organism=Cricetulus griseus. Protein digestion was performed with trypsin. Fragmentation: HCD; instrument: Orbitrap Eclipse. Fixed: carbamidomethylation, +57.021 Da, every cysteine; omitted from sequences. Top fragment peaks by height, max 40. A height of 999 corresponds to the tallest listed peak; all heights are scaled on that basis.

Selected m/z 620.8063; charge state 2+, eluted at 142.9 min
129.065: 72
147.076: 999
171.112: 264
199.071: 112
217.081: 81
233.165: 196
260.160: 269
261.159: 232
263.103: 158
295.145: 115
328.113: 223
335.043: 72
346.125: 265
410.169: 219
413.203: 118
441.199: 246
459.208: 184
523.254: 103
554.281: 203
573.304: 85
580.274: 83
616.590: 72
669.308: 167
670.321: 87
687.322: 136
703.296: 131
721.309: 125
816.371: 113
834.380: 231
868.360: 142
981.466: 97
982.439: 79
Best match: ESEIIDFFLGA (99%)
Formula: C58H85N11O19
Monoisotopic mass: 1239.6023 Da
Mass error: -3.4 ppm
Explained intensity: 83%
Cleavages seen: 7 of 10
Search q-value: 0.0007
Observed mass: 1239.598 Da
Cleavage: one end was not made by the enzyme
Residues whose order the peaks leave open: E1-S2, I5-D6, G10-A11
Ions assigned: [(129.065, "y2-H2O"), (147.076, "y2"), (171.112, "internal-LG"), (199.071, "b2-H2O"), (217.081, "b2"), (233.165, "internal-FL-CO"), (260.160, "y3"), (261.159, "internal-FL"), (263.103, "internal-DF"), (295.145, "internal-FF"), (328.113, "b3-H2O"), (346.125, "b3"), (410.169, "internal-DFF"), (441.199, "b4-H2O"), (459.208, "b4"), (523.254, "internal-IDFF"), (554.281, "b5-H2O"), (669.308, "b6-H2O"), (687.322, "b6"), (816.371, "b7-H2O"), (834.380, "b7"), (981.466, "b8")]